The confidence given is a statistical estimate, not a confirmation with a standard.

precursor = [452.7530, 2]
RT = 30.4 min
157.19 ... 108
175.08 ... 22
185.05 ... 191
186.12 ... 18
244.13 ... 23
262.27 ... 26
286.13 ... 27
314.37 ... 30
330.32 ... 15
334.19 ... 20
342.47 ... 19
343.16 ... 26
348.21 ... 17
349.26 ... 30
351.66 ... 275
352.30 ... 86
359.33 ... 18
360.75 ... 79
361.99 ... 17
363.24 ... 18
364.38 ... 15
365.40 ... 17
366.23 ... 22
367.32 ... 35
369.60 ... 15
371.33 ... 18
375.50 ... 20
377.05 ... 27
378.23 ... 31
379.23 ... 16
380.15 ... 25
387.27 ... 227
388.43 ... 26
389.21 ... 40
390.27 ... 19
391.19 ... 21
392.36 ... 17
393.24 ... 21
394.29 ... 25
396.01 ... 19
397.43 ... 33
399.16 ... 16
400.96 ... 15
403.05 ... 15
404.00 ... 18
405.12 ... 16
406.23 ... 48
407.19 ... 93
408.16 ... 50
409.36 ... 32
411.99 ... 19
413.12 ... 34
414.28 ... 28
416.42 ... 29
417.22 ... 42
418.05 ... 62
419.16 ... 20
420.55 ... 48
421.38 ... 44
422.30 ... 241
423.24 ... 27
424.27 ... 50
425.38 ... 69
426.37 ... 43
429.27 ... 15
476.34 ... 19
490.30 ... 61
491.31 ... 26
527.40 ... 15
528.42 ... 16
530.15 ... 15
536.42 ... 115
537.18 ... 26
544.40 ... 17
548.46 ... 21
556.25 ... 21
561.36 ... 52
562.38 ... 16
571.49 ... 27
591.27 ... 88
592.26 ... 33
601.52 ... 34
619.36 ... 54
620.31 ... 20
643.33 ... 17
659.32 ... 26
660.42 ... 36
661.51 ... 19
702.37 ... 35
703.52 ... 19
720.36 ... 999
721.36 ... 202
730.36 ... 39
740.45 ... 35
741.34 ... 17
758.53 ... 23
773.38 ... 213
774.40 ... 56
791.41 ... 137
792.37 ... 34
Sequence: IATETLEK (99%)
Elemental formula: C39H69N9O15; Mass error: +0.1 ppm; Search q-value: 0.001; Source protein: Putative 2-aminoethylphosphonate:pyruvateaminotransferase-likeprotein,putative (TCDM_03984, V5DIW5); Protein's organism: Trypanosoma cruzi; Residues whose order the peaks leave open: L6-E7
Fragment annotation: 389.21 = y3, 490.30 = y4, 619.36 = y5, 720.36 = y6, 791.41 = y7, 185.05 = b2, 286.13 = b3, 758.53 = b7, 702.37 = y6-H2O, 351.66 = y6-H2O(2+), 773.38 = y7-H2O, 740.45 = b7-H2O, 157.19 = a2, 387.27 = y7-H2O(2+) or a4, 491.31 = y4+i, 620.31 = y5+i, 703.52 = y6-H2O+i, 721.36 = y6+i, 741.34 = b7-H2O+i, 792.37 = y7+i

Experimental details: Organism(s): Trypanosoma cruzi Dm28c. Experimental condition: strain: Dm28c; genotype: wild type. Digested with trypsin. Source instrument: LTQ Orbitrap XL ETD. Low-resolution MS/MS; allow 0.5 m/z on fragment masses.